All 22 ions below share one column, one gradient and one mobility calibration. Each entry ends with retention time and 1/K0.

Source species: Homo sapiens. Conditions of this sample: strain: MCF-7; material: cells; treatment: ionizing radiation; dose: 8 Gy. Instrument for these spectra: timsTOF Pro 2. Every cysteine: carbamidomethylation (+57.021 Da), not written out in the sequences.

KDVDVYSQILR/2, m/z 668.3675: 30.8 min, 1/K0 0.987
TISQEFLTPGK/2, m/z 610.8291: 29.5 min, 1/K0 0.900
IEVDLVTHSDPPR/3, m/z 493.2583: 25.9 min, 1/K0 0.859
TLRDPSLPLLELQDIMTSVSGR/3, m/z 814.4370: 83.9 min, 1/K0 0.985
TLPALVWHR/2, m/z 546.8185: 33.9 min, 1/K0 0.911
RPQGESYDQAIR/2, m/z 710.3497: 6.6 min, 1/K0 0.979
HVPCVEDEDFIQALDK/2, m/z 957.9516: 49.9 min, 1/K0 1.159
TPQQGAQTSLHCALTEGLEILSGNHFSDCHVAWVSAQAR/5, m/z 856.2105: 76.5 min, 1/K0 1.036
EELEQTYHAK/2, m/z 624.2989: 6.0 min, 1/K0 0.949
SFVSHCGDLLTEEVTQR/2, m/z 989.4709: 38.6 min, 1/K0 1.180
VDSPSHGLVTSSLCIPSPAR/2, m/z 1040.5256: 42.3 min, 1/K0 1.196
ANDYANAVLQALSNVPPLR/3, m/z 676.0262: 82.3 min, 1/K0 0.956
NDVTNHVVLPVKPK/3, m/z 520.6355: 17.9 min, 1/K0 0.838
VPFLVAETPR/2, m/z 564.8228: 39.9 min, 1/K0 0.927
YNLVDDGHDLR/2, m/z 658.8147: 18.7 min, 1/K0 0.985
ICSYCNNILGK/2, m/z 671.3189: 23.5 min, 1/K0 0.974
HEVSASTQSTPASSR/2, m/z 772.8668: 0.5 min, 1/K0 1.014
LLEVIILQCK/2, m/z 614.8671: 56.9 min, 1/K0 0.951
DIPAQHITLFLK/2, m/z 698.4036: 54.4 min, 1/K0 1.016
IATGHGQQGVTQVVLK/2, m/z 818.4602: 15.9 min, 1/K0 1.087
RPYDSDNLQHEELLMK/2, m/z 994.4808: 24.8 min, 1/K0 1.164
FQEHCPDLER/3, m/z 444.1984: 9.1 min, 1/K0 0.777